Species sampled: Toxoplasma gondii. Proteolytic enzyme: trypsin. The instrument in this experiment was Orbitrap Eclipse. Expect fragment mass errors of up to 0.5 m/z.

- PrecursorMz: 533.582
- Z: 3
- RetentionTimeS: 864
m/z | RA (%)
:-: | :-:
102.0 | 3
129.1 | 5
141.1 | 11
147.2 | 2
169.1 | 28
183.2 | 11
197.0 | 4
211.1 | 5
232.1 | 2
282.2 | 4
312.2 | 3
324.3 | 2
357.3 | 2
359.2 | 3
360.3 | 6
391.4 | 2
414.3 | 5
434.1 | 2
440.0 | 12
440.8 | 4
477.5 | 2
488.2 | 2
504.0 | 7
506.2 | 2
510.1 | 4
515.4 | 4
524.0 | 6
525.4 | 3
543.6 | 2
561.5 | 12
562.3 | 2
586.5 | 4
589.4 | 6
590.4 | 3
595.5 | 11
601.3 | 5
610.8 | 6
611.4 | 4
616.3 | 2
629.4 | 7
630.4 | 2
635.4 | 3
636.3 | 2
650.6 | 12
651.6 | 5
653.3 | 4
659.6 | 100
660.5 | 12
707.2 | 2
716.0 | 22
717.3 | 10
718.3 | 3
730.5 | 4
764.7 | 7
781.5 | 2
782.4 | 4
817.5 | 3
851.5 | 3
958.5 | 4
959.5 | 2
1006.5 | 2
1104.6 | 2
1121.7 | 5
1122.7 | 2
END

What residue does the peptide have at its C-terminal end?
Residue: lysine (K).

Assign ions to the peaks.
147.2 y1 +K
357.3 y3 +PL
414.3 y4 +G
629.4 y6 +SQ
730.5 y7 +T
817.5 y8 +S
653.3 b6
782.4 b7 +E
129.1 y1-H2O
525.4 y5-NH3
611.4 y6-H2O
169.1 b2-H2O
506.2 b5-H2O
102.0 a1
630.4 y6 isotope

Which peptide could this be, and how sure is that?
#1 EGHAEEESTSQGPLK	99%

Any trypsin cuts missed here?
No site was missed.

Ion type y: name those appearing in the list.
y1, y3, y4, y6, y7 and y8.

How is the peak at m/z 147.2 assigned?
The peak at m/z 147.2 belongs to y1, i.e. the last residue (K), charge 1+.

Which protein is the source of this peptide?
Uncharacterized protein (TGME49_289990, S8G8D8), residues 384 to 398.